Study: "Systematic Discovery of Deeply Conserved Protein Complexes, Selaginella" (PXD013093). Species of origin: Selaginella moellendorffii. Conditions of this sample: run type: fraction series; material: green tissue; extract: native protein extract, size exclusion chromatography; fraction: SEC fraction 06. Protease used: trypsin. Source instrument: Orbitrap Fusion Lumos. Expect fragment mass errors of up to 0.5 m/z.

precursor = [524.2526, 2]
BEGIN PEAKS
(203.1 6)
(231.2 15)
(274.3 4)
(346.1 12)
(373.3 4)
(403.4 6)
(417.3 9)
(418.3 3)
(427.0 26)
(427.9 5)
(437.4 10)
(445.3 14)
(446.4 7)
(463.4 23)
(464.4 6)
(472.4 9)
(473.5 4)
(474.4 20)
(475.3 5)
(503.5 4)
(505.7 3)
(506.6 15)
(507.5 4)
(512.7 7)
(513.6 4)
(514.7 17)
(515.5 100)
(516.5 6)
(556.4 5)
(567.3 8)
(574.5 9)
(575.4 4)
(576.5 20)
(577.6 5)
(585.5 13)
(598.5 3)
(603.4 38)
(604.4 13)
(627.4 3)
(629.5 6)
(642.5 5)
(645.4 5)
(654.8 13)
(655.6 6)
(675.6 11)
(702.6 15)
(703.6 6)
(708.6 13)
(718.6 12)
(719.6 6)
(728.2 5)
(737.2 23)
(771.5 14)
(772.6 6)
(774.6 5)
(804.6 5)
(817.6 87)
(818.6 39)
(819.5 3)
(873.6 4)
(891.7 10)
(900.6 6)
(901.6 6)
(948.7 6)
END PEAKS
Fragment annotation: 274.3 = y2, 403.4 = y3, 474.4 = y4, 603.4 = y5, 702.6 = y6, 817.6 = y7, 231.2 = b2, 346.1 = b3, 445.3 = b4, 574.5 = b5, 645.4 = b6, 774.6 = b7, 556.4 = b5-H2O, 627.4 = b6-H2O, 203.1 = a2, 417.3 = a4, 515.5 = precursor-H2O++, 475.3 = y4 iso1, 575.4 = b5 iso1, 604.4 = y5 iso1, 703.6 = y6 iso1, 818.6 = y7 iso1
Peptide call: TEDVEAEVR [almost certain, 99%]
Calculated monoisotopic mass: 1046.4880 Da
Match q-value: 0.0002
Observed mass: 1046.491 Da
Order taken from the database: T1-E2, V8-R9